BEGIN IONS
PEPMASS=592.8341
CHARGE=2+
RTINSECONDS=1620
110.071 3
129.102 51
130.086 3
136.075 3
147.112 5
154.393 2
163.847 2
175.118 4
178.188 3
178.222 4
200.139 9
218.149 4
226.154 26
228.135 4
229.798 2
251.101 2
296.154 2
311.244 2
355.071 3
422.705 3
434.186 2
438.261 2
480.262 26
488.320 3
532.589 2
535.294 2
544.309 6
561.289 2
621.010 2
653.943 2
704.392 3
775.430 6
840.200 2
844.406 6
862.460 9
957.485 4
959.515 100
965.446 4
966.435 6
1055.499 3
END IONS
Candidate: PKPSASEVLTR (confidence 99%)
PTMs: none
Precursor error: -2.1 ppm
Matched intensity: 56%
Protein: Uncharacterized protein C15orf61 (C15orf61, A6NNL5)
Species: Homo sapiens
Observed mass: 1183.654 Da
Fragment ions: [(175.118, "y1"), (226.154, "b2"), (480.262, "y9²⁺"), (488.320, "y4"), (544.309, "y10²⁺"), (704.392, "y6"), (775.430, "y7"), (862.460, "y8"), (959.515, "y9")]

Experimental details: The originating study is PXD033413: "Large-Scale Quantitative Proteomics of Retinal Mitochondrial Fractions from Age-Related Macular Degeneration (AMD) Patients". Sample source (organism): Homo sapiens. The sample: material: retinal pigment epithelium, organelle-enriched fraction; clinical group: early AMD (Minnesota Grading System stage 2). Enzyme: trypsin. Instrument = Orbitrap Fusion Lumos.